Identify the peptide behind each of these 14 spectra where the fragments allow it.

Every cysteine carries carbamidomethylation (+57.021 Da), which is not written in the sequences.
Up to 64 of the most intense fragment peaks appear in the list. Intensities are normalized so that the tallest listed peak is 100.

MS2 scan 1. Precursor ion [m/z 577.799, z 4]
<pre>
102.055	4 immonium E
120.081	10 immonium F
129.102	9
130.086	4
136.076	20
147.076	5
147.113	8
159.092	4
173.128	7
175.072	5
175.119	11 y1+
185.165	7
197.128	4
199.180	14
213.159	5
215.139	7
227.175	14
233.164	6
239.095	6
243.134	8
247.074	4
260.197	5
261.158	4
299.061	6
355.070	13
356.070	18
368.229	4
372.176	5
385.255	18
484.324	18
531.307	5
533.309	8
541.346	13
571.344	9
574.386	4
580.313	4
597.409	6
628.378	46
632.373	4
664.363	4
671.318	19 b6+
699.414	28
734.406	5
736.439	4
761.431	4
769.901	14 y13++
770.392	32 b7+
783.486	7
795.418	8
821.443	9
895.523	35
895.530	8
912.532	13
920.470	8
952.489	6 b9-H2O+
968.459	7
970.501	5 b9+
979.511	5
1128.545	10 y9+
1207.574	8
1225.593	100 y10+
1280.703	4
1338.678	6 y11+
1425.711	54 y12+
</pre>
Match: KPVADCVISIPSFFTDAERR (0.90)

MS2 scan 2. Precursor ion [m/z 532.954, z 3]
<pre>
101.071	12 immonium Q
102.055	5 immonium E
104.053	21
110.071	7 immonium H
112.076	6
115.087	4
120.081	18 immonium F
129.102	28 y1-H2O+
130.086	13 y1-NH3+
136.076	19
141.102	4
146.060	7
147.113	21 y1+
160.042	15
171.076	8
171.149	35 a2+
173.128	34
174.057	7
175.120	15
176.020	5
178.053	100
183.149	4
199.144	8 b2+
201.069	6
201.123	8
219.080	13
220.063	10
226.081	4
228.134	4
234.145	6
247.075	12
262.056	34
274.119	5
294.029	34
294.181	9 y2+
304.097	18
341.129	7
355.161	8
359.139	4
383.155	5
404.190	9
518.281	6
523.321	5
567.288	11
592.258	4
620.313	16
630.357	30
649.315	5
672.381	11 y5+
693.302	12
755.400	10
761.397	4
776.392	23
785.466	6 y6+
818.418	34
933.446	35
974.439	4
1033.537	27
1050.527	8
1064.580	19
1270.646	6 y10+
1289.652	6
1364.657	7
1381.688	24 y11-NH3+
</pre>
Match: VVQNNEQLHQLFK (0.99)

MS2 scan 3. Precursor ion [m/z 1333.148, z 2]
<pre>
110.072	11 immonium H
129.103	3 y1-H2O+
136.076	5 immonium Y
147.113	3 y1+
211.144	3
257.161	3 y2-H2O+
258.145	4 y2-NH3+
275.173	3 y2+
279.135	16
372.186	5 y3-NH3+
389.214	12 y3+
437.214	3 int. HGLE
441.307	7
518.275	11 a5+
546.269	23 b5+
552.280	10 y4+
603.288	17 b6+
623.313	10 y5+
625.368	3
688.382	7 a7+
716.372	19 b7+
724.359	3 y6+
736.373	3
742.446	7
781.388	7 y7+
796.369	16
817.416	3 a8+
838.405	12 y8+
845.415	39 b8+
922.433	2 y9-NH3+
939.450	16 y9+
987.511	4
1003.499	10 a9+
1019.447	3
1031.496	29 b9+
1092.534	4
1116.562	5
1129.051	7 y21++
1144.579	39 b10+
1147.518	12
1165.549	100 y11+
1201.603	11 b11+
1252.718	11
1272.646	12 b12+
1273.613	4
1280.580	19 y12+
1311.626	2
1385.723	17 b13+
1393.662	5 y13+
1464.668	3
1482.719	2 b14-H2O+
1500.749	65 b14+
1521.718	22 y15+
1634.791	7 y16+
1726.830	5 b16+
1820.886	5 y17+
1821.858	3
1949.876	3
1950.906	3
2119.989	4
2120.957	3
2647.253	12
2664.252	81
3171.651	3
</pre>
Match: [-17.0265]-QTPVHGLEWIGAIDPETGGTAYNQK (0.99)

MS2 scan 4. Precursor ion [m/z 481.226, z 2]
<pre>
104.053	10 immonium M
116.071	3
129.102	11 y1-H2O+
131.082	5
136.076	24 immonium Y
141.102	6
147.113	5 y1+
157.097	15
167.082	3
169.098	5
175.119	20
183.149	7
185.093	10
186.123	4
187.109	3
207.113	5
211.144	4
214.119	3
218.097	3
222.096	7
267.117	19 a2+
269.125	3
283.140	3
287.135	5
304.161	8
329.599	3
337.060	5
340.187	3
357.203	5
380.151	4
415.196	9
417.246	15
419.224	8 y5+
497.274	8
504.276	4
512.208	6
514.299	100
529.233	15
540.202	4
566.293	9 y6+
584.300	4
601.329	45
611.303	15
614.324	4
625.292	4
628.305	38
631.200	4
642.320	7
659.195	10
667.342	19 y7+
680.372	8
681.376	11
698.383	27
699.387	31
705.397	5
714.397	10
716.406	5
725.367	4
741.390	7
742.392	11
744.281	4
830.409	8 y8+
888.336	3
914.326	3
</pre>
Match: MYTFGGGTK (0.99)

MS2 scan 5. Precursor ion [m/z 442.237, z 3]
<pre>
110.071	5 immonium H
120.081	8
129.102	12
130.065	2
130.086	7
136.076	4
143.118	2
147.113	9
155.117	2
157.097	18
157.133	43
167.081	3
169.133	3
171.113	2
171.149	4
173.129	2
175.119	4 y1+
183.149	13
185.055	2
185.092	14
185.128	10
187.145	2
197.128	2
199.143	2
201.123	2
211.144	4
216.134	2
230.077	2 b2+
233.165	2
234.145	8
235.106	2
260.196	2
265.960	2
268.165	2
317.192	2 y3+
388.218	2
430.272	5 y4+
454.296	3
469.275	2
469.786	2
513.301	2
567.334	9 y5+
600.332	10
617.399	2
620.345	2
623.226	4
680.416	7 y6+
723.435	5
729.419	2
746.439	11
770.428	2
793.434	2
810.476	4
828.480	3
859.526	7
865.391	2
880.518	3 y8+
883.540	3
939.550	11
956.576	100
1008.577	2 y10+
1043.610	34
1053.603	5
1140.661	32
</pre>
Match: DNSGATVLHLAAR (0.90)

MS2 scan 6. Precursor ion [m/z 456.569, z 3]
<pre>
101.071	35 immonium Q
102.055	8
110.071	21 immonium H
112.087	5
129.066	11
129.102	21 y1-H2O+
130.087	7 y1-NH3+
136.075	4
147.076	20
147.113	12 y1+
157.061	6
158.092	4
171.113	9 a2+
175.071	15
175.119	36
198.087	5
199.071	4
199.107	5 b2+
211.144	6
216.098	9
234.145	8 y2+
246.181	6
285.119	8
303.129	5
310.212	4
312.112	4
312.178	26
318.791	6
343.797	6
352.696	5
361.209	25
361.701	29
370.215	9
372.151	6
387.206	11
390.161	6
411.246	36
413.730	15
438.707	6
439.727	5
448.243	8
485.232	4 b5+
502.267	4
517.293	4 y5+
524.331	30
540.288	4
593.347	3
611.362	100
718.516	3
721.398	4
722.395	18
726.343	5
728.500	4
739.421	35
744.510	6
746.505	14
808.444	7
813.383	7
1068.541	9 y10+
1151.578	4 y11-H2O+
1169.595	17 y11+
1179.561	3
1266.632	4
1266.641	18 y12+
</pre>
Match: TPTGQTHQSPVSK (0.90)

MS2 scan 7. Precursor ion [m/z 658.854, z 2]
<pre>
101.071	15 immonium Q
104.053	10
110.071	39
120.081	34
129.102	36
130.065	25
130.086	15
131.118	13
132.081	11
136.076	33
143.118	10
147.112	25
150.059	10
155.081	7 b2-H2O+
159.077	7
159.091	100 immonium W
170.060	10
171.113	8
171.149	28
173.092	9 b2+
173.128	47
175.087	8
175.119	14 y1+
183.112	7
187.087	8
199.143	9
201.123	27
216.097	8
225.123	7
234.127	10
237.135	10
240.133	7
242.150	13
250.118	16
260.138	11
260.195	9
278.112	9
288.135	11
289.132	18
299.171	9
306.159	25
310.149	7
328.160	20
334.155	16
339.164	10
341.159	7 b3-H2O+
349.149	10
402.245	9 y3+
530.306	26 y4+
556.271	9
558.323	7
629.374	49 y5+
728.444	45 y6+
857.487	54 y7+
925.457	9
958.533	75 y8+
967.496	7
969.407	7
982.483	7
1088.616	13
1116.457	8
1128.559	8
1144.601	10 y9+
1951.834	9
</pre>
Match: ATWTEVVQINR (0.99)

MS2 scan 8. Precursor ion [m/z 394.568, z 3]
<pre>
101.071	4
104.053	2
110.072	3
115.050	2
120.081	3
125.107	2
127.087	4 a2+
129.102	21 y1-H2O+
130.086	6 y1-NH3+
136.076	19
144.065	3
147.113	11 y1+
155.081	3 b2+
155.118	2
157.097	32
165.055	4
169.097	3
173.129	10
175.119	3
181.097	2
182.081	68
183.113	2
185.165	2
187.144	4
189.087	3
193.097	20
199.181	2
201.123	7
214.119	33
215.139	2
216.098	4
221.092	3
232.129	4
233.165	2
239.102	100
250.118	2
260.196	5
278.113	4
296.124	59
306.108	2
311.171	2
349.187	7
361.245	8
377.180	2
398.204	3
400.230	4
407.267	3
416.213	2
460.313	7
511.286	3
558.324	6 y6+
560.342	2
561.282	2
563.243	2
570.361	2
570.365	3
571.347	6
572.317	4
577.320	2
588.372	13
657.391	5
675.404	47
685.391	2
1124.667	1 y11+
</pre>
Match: GPELVKPGASVK (0.90)

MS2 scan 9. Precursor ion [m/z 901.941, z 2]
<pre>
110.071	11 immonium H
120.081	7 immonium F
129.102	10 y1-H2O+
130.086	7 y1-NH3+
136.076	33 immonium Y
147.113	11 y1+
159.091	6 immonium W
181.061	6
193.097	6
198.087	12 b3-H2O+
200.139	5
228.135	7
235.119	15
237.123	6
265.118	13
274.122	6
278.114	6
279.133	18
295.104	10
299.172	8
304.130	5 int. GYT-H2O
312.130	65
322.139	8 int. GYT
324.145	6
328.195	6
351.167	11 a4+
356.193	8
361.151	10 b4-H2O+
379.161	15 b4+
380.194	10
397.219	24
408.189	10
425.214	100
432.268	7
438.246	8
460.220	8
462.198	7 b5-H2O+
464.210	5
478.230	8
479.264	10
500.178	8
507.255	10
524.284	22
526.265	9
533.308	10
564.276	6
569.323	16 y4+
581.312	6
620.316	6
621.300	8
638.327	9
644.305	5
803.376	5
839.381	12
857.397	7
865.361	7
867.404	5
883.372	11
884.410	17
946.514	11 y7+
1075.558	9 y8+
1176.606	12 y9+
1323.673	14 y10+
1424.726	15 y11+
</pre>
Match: ASGYTFTEYTIHWVK (0.99)

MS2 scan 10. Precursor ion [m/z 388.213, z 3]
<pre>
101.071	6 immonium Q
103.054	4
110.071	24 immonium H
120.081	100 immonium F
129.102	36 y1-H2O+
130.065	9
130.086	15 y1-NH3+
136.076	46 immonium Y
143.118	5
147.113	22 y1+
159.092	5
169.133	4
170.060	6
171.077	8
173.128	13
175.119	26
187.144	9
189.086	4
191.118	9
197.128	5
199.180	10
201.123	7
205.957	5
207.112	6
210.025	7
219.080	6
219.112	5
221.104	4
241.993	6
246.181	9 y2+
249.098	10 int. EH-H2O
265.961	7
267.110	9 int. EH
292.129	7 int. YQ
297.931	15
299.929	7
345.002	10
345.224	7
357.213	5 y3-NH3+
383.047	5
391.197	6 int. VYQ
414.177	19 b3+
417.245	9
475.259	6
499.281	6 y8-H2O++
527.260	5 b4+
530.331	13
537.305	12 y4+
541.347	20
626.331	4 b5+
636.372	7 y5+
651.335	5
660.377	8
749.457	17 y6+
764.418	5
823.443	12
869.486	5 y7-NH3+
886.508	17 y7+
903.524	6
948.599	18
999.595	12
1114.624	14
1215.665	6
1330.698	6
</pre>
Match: FEHIVYQVK (0.99)

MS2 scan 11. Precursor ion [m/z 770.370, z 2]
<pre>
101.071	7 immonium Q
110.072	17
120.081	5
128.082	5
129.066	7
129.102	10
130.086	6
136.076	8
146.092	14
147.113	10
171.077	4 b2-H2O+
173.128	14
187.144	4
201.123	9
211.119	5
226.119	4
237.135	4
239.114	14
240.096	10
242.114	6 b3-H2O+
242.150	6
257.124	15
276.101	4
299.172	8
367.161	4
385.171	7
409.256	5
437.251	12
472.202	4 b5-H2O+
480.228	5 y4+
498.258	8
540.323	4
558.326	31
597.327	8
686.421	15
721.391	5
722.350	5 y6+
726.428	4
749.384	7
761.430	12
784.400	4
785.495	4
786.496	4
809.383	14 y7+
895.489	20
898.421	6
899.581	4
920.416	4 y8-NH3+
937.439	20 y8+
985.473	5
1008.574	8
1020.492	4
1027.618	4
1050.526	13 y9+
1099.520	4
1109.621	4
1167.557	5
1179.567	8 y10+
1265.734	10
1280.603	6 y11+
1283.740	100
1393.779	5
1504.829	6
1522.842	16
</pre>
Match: TSATEIQSELSSMR (0.90)

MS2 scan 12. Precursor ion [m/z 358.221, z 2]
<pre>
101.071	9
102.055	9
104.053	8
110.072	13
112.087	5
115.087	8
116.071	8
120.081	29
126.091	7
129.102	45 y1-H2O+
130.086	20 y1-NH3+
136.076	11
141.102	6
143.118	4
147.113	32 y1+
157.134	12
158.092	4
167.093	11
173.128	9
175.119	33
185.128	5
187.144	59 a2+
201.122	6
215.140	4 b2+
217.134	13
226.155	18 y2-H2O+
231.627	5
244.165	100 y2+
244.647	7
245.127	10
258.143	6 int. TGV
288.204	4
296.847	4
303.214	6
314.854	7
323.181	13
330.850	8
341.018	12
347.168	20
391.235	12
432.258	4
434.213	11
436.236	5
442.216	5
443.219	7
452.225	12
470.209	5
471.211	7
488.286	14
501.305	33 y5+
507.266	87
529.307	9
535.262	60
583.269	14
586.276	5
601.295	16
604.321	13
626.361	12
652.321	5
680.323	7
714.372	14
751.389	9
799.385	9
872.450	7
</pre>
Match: TITGVPK (0.55); else LTIGSPK (0.05)
Another sequence also explains some of the peaks.

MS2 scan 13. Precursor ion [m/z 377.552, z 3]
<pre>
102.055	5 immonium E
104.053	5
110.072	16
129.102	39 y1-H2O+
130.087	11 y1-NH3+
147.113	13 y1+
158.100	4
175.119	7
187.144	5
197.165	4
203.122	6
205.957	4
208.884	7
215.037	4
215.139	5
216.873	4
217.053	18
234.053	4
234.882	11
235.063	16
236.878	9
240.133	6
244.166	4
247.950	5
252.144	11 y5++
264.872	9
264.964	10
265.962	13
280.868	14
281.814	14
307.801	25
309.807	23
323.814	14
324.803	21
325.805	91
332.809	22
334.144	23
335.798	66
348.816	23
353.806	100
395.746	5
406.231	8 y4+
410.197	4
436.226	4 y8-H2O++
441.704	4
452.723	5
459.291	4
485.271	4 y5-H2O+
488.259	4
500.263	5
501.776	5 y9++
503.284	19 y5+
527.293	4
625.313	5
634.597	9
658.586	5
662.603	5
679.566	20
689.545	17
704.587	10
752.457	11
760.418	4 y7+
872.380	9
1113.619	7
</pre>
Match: KLEKEPTGTK (0.90)

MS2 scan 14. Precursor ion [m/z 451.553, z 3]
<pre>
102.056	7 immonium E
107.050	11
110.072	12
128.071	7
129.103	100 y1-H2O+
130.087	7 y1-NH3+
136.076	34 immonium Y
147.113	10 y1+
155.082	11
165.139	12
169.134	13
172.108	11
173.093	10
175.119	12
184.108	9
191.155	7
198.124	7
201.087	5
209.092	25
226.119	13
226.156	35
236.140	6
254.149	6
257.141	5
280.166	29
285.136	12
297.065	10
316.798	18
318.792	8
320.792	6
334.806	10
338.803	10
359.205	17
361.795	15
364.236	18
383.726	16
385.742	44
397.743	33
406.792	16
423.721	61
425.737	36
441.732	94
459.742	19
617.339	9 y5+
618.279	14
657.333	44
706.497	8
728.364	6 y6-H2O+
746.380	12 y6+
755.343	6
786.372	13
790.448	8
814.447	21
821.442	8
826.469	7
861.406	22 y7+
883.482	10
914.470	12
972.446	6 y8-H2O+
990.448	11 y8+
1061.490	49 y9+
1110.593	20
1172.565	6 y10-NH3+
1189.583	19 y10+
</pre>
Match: YKAEDEGQREK (0.99)

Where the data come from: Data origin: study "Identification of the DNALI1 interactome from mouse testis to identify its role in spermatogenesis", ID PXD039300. Taxonomy: Mus musculus. Enzyme: trypsin. Processing: isotope clusters collapsed and converted to charge 1; other peaks left as measured.